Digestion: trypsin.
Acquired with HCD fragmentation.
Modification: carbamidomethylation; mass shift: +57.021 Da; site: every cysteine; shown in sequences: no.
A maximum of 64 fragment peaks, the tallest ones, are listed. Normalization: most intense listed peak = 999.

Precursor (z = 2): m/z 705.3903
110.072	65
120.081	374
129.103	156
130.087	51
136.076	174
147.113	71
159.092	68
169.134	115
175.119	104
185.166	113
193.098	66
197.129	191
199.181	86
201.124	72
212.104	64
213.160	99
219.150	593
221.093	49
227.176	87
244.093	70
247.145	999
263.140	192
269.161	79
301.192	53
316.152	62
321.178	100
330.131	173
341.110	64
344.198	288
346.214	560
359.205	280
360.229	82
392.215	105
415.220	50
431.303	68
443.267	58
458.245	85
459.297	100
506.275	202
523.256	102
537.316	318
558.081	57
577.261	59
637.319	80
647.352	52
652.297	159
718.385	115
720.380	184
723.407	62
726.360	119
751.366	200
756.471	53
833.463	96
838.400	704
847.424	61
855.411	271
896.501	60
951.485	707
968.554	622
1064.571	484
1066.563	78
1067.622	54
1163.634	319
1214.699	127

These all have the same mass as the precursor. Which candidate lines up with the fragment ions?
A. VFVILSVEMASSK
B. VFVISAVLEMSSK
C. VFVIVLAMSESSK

Best fit: A
Count of matched b and y ions: 13 for A, 8 for B and 8 for C.

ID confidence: 99%
Identified fragments: 147.113 is y1, 321.178 is y3, 392.215 is y4, 523.256 is y5, 652.297 is y6, 751.366 is y7, 838.400 is y8, 951.485 is y9, 1064.571 is y10, 1163.634 is y11, 247.145 is b2, 346.214 is b3, 459.297 is b4, 129.103 is y1-H2O, 130.087 is y1-NH3, 219.150 is a2, 431.303 is a4, 185.166 is internal-VI-CO, 199.181 is internal-IL-CO, 201.124 is internal-LS, 213.160 is internal-VI, 227.176 is internal-IL, 316.152 is internal-SVE, 360.229 is internal-FVI, 120.081 is Imm-F